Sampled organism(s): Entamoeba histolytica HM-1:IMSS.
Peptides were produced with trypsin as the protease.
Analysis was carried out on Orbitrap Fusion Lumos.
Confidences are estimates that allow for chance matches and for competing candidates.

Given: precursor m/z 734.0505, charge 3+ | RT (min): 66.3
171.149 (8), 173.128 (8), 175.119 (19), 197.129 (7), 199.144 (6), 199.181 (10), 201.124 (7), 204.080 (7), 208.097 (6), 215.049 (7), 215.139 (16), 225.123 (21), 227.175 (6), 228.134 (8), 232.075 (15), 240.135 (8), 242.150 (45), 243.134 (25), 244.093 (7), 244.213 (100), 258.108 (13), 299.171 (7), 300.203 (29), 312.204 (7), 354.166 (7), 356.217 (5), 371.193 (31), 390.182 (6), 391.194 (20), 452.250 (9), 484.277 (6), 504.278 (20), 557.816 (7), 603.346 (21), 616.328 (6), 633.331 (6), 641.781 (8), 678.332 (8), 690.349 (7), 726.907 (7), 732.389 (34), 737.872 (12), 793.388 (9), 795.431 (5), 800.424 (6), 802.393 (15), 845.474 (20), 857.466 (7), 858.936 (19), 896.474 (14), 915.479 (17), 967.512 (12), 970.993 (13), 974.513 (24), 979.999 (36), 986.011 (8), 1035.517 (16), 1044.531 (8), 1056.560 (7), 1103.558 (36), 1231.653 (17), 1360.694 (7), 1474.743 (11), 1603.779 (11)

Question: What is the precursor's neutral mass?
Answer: Neutral mass = 3 × (m/z − 1.00728) = 2199.130 Da.

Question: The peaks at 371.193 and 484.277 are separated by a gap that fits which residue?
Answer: The match is leucine or isoleucine (L/I): gap 113.084, residue mass 113.084.

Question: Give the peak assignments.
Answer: 175.119 y1 +R; 391.194 y3 +SE; 504.278 y4 +I; 603.346 y5 +V; 732.389 y6 +E; 845.474 y7 +I; 974.513 y8 +E; 1103.558 y9 +E; 1231.653 y10 +K; 616.328 y10++; 1360.694 y11 +E; 1474.743 y12 +N; 737.872 y12++; 1603.779 y13 +E; 802.393 y13++; 858.936 y14++ +I; 915.479 y15++ +L; 979.999 y16++ +E; 242.150 b2 +IQ; 371.193 b3 +E; 484.277 b4 +L; 678.332 b11++; 793.388 y13-H2O++; 970.993 y16-H2O++; 1035.517 y17-NH3++; 225.123 b2-NH3; 354.166 b3-NH3; 896.474 b15-H2O++; 173.128 int(IS-CO); 199.181 int(LI-CO); 201.124 int(IS); 215.139 int(EL-CO); 227.175 int(LI); 243.134 int(EL); 244.093 int(EN); 258.108 int(QE); 356.217 int(ELI)

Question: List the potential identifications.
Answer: IQELIENEKEEIEVISER 0.99

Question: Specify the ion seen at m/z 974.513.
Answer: The signal at m/z 974.513 is annotated y8: the last 8 residues (EIEVISER), charge 1+.

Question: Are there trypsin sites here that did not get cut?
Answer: Cleavage was missed after K9, for a total of 1.

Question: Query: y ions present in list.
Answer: y1, y3, y4, y5, y6, y7, y8, y9, y10, y11, y12, y13, y14, y15 and y16.

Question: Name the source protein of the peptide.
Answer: Uncharacterized protein (EHI_053160, C4M3D3), residues 292 to 309.